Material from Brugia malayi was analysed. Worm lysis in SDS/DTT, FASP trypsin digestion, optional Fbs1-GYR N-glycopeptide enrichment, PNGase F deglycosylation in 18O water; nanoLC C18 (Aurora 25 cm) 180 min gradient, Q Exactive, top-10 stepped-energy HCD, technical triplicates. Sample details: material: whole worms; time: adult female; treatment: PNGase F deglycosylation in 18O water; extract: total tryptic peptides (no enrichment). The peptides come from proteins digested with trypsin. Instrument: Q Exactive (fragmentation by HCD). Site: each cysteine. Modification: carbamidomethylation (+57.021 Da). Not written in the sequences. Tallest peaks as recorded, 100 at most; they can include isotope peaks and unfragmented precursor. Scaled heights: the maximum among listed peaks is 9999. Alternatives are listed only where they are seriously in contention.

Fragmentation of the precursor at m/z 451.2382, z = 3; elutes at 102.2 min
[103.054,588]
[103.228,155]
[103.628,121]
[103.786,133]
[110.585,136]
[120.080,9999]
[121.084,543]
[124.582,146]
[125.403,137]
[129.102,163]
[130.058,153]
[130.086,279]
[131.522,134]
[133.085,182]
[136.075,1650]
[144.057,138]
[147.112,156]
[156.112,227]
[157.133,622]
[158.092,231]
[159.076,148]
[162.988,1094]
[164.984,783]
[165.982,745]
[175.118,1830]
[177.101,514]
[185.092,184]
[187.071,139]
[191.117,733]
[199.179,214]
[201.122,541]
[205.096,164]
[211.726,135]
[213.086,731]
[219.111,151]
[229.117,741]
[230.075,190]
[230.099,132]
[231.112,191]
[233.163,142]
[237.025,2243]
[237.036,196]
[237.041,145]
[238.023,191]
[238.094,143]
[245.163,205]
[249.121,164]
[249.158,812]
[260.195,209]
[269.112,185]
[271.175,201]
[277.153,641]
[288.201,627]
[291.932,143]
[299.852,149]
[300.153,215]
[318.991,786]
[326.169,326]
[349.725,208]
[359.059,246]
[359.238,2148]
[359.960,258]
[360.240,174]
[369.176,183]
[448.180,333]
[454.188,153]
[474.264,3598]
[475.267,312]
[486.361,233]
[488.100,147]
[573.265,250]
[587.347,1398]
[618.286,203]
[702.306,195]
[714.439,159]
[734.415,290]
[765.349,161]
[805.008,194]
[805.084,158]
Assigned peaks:
m/z 120.08: immonium F
m/z 474.26: y4
m/z 359.24: y3
m/z 175.12: y1
m/z 587.35: y5
m/z 229.12: internal-DL
m/z 191.12: a2
m/z 288.20: y2
m/z 121.08: immonium F isotope
m/z 201.12: internal-DL-28
m/z 177.10: internal-GF-28
m/z 448.18: b4
m/z 475.27: y4 isotope
m/z 734.42: y6
m/z 158.09: y1-17
m/z 300.15: internal-LDA
m/z 618.29: b6
m/z 271.18: y2-17
m/z 230.08: internal-ND
m/z 360.24: y3 isotope
m/z 205.10: internal-GF
m/z 765.35: b7
m/z 219.11: b2
m/z 159.08: internal-DA-28
m/z 187.07: internal-DA
Possible peptides:
1. FANDLGFLDAIR [firm]
Modifications: none
Precursor error: -0.3 ppm
Share of listed intensity explained: 58%
Bond coverage: 8 of 11
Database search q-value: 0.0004
Source protein: Alpha-1,4 glucan phosphorylase (bma-pygl-1, A0A0K0JKZ9)
Species: Brugia malayi
Observed mass: 1350.693 Da